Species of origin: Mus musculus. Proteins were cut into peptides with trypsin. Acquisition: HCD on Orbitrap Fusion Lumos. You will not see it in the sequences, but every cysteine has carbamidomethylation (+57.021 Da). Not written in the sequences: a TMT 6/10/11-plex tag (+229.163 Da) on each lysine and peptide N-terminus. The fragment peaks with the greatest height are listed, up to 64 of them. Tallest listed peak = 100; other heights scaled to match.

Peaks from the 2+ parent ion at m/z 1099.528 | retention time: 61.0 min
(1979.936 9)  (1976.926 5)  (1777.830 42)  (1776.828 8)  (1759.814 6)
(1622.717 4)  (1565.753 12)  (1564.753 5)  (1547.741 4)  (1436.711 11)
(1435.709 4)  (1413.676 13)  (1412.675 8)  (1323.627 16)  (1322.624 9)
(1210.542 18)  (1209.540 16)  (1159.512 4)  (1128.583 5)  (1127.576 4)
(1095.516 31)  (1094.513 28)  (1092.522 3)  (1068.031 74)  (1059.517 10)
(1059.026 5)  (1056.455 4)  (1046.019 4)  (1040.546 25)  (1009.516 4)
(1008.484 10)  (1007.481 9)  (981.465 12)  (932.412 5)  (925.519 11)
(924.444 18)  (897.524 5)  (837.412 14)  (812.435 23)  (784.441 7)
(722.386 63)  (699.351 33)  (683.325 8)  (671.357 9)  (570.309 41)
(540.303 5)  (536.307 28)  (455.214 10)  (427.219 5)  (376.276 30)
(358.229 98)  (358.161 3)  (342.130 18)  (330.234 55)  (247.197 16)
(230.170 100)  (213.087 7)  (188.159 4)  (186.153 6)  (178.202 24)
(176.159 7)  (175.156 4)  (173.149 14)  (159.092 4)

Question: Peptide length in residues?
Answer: 14 amino acid residues.

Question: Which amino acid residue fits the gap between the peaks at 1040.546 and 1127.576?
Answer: The two peaks differ by 87.030; this matches serine (S), residue mass 87.032.

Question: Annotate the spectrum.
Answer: y1 +K at 376.276, y2 +C at 536.307, y3 +W at 722.386, y4 +D at 837.412, y5 +S at 924.444, b1 +Q at 358.229, b3 +PD at 570.309, b4 +E at 699.351, b5 +L at 812.435, b6 +L at 925.519, b7 +D at 1040.546, b8 +S at 1127.576, y6-CH4SO at 1007.481, y7-CH4SO at 1094.513, y8-CH4SO at 1209.540, y9-CH4SO at 1322.624, y10-CH4SO at 1435.709, y11-CH4SO at 1564.753, y13-CH4SO at 1776.828, b11-CH4SO at 1412.675, a1 at 330.234, a4 at 671.357, a5 at 784.441, a6 at 897.524, PD internal at 213.087, PDE internal at 342.130, DEL internal at 358.161, PDEL internal at 455.214, PDELLD internal at 683.325, imm W at 159.092, tag ion at 230.170, y6-CH4SO isotope at 1008.484, y7-CH4SO isotope at 1095.516, b8 isotope at 1128.583, y8-CH4SO isotope at 1210.542

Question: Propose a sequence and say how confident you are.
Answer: QPDELLDSM[Oxidation]SDWCK
Confidence: 99%

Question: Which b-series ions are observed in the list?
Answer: b1, b3, b4, b5, b6, b7 and b8.

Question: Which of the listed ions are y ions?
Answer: y1, y2, y3, y4 and y5.

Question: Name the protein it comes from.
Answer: Oligoribonuclease, mitochondrial (Rexo2, Q9D8S4), residues 85 to 98.